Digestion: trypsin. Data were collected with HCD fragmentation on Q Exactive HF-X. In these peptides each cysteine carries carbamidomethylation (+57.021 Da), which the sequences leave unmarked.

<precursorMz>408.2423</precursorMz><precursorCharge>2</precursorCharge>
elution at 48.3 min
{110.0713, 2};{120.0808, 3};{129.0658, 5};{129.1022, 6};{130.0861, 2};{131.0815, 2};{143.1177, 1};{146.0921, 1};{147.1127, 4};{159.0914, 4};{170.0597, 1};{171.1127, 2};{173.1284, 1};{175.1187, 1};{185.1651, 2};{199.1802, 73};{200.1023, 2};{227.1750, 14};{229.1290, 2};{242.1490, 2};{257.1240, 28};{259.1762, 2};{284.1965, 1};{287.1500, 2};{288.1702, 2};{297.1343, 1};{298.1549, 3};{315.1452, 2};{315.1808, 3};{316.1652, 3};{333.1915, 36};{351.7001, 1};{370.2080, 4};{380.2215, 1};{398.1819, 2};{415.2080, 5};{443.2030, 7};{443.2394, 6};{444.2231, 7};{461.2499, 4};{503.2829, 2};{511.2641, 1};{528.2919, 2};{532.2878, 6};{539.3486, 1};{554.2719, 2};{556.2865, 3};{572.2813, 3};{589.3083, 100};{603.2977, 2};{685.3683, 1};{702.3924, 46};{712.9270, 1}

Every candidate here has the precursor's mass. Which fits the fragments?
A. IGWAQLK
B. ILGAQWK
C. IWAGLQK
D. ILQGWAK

Option B.

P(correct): 99%
Annotated peaks: y1 = 147.1127 | y2 = 333.1915 | y3 = 461.2499 | y4 = 532.2878 | y5 = 589.3083 | y6 = 702.3924 | y6^2 = 351.7001 | b2 = 227.1750 | b3 = 284.1965 | y1-H2O = 129.1022 | y1-NH3 = 130.0861 | y2-H2O = 315.1808 | y2-NH3 = 316.1652 | y3-H2O = 443.2394 | y3-NH3 = 444.2231 | y5-NH3 = 572.2813 | y6-NH3 = 685.3683 | a2 = 199.1802 | GA internal = 129.0658 | LG-CO internal = 143.1177 | LG internal = 171.1127 | AQ internal = 200.1023 | LGA internal = 242.1490 | GAQ internal = 257.1240 | QW-CO internal = 287.1500 | QW internal = 315.1452 | LGAQ internal = 370.2080 | GAQW internal = 443.2030 | immonium W = 159.0914